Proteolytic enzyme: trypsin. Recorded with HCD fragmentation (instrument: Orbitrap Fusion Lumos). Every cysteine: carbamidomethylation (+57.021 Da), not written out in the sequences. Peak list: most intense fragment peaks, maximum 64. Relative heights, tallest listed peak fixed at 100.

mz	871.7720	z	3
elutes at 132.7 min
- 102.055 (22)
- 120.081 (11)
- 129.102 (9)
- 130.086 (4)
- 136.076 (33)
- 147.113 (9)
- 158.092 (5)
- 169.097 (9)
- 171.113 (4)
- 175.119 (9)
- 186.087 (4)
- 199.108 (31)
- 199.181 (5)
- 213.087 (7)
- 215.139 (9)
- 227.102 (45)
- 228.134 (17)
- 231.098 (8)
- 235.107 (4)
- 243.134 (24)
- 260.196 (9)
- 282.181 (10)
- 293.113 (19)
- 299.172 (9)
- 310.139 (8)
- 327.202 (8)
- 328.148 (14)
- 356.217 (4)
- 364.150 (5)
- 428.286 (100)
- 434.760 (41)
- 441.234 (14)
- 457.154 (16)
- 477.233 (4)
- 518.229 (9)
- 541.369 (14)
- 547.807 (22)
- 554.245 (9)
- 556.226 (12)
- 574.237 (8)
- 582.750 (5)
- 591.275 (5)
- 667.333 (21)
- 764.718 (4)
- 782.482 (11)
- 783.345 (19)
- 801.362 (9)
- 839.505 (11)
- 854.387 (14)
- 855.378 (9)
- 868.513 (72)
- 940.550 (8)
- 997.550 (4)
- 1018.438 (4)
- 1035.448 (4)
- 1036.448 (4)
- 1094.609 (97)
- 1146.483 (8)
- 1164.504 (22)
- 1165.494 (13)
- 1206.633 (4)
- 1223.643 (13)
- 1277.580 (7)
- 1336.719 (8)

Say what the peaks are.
{"y4+": 428.286, "y10+": 1094.609, "y8+": 868.513, "int(EP)": 227.102, "y8++": 434.760, "imm Y": 136.076, "int(PT)": 199.108, "int(EI)": 243.134, "b10+": 1164.504, "a1+": 102.055, "y10++": 547.807, "int(PEPTEI)": 667.333, "int(YE)": 293.113, "b7-H2O+": 783.345, "int(NL)": 228.134, "b4-H2O+": 457.154, "int(PTEI)": 441.234, "y5+": 541.369, "int(EPT)": 328.148, "b8-H2O+": 854.387, "y11+": 1223.643, "b5-H2O+": 556.226, "int(IPA)": 282.181, "int(PEPTE)": 554.245, "b8-NH3+": 855.378, "int(EI-CO)": 215.139, "b7+": 801.362, "y1-H2O+": 129.102, "int(NLA)": 299.172, "int(PA)": 169.097, "y2+": 260.196, "y1+": 147.113, "b10-H2O+": 1146.483, "y6-NH3++": 327.202, "int(EPT-H2O)": 310.139, "y12+": 1336.719, "b5+": 574.237, "b2+": 231.098, "b2-H2O+": 213.087, "b11+": 1277.580, "int(AYE)": 364.150, "y9+": 997.550, "b9+ isotope": 1036.448, "y11-NH3+": 1206.633, "b9+": 1035.448, "int(AY)": 235.107, "b9-NH3+": 1018.438, "y1-NH3+": 130.086, "int(PT-CO)": 171.113, "int(EIL)": 356.217, "int(LAYE)": 477.233}

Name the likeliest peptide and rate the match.
ETEDVNLAYEILEPEPTEIPALK (0.99)

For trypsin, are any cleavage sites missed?
Count: 0.

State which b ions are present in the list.
b2, b5, b7, b9, b10 and b11.

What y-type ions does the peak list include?
y1, y2, y4, y5, y8, y9, y10, y11 and y12.

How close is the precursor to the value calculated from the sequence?
Error -6.4 ppm vs. calculated m/z 871.7776.